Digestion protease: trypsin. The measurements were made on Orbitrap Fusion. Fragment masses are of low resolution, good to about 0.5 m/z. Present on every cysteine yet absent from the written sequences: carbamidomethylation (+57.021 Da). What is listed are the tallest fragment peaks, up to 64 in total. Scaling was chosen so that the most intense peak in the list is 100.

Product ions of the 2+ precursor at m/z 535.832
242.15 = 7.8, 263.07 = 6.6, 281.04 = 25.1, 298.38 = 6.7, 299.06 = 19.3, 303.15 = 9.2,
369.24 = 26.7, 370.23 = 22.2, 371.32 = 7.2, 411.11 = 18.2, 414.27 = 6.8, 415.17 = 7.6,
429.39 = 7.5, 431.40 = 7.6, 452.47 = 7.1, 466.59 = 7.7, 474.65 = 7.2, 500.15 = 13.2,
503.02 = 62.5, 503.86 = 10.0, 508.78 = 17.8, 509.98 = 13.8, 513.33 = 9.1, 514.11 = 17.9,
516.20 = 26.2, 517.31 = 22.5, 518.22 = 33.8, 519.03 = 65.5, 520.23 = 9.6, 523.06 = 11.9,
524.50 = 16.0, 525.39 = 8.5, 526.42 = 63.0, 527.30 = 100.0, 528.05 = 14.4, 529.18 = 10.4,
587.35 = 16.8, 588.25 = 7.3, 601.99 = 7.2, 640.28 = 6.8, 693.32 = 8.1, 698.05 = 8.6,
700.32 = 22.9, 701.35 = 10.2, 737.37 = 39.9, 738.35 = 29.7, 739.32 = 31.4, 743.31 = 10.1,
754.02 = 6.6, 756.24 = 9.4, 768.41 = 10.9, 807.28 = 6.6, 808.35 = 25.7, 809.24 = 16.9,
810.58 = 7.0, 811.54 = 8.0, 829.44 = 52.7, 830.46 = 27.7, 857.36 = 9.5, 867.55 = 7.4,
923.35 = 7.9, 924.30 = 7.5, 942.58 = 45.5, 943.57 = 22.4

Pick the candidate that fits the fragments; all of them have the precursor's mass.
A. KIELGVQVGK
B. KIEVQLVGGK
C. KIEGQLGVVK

Final answer: A, KIELGVQVGK.

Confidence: 99%
Peak annotations: {"b2+": 242.15, "y3+": 303.15, "y4-NH3+": 414.27, "y8++": 415.17, "y4+": 431.40, "y5-NH3+ or a5+": 513.33, "parent-H2O++": 526.42, "y6+": 587.35, "y6+ M+1": 588.25, "b6+": 640.28, "y7+": 700.32, "y7+ M+1": 701.35, "b7+": 768.41, "y8-H2O+": 811.54, "y8+": 829.44, "y8+ M+1": 830.46, "b8+": 867.55, "y9+": 942.58, "y9+ M+1": 943.57}